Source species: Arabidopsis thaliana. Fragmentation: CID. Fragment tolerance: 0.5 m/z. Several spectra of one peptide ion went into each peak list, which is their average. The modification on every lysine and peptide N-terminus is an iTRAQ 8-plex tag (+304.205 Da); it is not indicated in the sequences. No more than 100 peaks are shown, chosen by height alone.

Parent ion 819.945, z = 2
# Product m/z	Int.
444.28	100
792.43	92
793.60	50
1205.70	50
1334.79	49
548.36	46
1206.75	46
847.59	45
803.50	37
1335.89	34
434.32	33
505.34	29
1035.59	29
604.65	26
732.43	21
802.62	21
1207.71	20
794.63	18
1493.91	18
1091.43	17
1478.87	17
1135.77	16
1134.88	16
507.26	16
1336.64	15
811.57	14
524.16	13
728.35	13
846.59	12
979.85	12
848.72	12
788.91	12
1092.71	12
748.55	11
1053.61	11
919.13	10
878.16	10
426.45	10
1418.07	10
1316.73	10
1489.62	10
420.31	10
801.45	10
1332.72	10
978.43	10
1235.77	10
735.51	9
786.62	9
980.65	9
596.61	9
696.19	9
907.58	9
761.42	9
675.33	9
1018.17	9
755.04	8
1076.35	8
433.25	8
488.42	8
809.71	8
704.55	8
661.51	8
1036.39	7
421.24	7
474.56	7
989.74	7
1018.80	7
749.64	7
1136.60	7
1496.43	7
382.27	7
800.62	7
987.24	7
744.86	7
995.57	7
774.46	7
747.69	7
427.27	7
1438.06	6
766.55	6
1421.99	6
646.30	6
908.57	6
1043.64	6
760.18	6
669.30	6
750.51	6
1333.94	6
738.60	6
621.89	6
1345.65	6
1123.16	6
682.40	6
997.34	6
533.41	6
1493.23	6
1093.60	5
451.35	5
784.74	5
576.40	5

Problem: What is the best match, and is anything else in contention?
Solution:
#1 EAVQDMLPYLR, 99%

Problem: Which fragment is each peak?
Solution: 433.25 -> y3-H2O, 434.32 -> b1, 451.35 -> y3, 505.34 -> b2, 548.36 -> y4, 576.40 -> a3, 661.51 -> y5, 704.55 -> a4, 732.43 -> b4, 774.46 -> y6-H2O, 792.43 -> y6, 793.60 -> y6 M+1, 847.59 -> b5, 848.72 -> b5 M+1, 907.58 -> y7, 908.57 -> y7 M+1, 978.43 -> b6, 1035.59 -> y8, 1205.70 -> y10, 1206.75 -> y10 M+1

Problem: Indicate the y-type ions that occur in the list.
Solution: y3, y4, y5, y6, y7, y8 and y10.

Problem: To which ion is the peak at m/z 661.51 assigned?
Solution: The peak at m/z 661.51 comes from y5, that is, the last 5 residues (LPYLR), charge 1+.

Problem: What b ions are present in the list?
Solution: b1, b2, b4, b5 and b6.